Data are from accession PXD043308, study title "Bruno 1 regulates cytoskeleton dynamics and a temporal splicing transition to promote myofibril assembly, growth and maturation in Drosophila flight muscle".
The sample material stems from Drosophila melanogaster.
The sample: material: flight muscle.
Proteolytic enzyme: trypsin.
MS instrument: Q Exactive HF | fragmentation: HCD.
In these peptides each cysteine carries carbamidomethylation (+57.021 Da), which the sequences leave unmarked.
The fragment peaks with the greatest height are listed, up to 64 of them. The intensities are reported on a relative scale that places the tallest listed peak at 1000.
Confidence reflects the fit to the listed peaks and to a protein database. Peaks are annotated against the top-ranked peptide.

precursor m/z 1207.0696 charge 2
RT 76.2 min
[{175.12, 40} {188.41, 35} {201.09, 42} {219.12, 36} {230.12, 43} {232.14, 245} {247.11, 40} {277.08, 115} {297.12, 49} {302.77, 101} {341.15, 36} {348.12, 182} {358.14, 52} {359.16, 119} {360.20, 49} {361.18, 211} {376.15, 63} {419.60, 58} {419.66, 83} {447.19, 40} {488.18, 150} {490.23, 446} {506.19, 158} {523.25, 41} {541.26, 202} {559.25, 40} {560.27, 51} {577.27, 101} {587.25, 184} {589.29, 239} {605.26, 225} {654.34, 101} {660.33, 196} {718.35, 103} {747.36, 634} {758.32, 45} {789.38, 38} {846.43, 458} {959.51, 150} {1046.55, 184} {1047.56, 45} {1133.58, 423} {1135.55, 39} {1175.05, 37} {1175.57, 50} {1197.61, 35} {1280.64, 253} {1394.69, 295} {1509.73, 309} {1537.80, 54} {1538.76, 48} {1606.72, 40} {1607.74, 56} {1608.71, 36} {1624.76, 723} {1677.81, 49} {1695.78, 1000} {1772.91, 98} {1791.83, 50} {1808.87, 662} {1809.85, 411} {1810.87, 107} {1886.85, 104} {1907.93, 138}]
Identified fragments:
175.12  y1 +R
232.14  y2 +G
361.18  y3 +E
490.23  y4 +E
589.29  y5 +V
660.33  y6 +A
747.36  y7 +S
846.43  y8 +V
959.51  y9 +I
1046.55  y10 +S
1133.58  y11 +S
1280.64  y12 +F
1394.69  y13 +N
1509.73  y14 +D
1624.76  y15 +D
1695.78  y16 +A
1808.87  y17 +L
1907.93  y18 +V
230.12  b3 +SAA
359.16  b4 +E
506.19  b5 +M[+15.9949]
605.26  b6 +V
718.35  b7 +L
789.38  b8 +A
1606.72  y15-H2O
1791.83  y17-NH3
341.15  b4-H2O
488.18  b5-H2O
541.26  b6-CH4SO
587.25  b6-H2O
577.27  a6
201.09  internal-AE
247.11  internal-M[+15.9949]V
277.08  internal-EM[+15.9949]
348.12  internal-AEM[+15.9949]
358.14  internal-EM[+15.9949]V-H2O
360.20  internal-M[+15.9949]VL
376.15  internal-EM[+15.9949]V
1607.74  y15-H2O isotope
Call: SAAEM[+15.9949]VLADDNFSSIVSAVEEGR, 99%
Matched intensity: 83% | Protein match: Calcium-transporting ATPase sarcoplasmic/endoplasmic reticulum type (SERCA, P22700) | Location: 729-751